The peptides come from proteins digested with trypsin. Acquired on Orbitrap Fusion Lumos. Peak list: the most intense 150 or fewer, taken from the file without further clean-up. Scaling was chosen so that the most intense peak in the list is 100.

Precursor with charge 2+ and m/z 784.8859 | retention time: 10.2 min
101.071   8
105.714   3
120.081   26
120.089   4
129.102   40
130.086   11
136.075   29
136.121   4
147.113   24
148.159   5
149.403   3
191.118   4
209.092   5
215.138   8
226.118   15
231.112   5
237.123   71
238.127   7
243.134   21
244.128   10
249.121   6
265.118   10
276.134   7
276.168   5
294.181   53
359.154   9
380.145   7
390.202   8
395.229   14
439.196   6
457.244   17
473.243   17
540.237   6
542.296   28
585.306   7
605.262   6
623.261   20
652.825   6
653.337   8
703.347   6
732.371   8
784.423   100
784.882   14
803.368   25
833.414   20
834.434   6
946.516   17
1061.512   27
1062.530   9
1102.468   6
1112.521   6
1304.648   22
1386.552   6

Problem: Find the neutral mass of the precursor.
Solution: From (m/z − 1.00728) × 2 we get 1567.757 Da.

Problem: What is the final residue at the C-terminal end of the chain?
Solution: It is lysine (K).

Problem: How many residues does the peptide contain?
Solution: Peptide length = 12 residues.

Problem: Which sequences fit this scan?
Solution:
  TYDKDITFQYFK 99%

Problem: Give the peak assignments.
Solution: 237.123 [a2] | 294.181 [y2] | 129.102 [y1-H2O] | 136.075 [Imm-Y] | 120.081 [Imm-F] | 147.113 [y1] | 1304.648 [y10] | 833.414 [y6] | 623.261 [b5] | 457.244 [y3] | 784.882 [parent^2+] | 130.086 [y1-NH3] | 244.128 [internal DK] | 265.118 [b2] | 359.154 [internal DKD] | 101.071 [Imm-Q] | 215.138 [internal IT] | 732.371 [y5] | 585.306 [y4] | 276.134 [internal FQ] | 380.145 [b3] | 238.127 [a2 isotope] | 605.262 [b5-H2O] | 249.121 [internal TF] | 439.196 [internal FQY] | 1112.521 [b9] | 652.825 [y10^2+] | 231.112 [internal TF-H2O] | 276.168 [y2-H2O]

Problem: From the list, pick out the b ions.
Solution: b2, b3, b5 and b9.

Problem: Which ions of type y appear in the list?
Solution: y1, y2, y3, y4, y5, y6 and y10.

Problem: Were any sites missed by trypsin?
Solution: Cleavage did not occur after K4; the total is 1.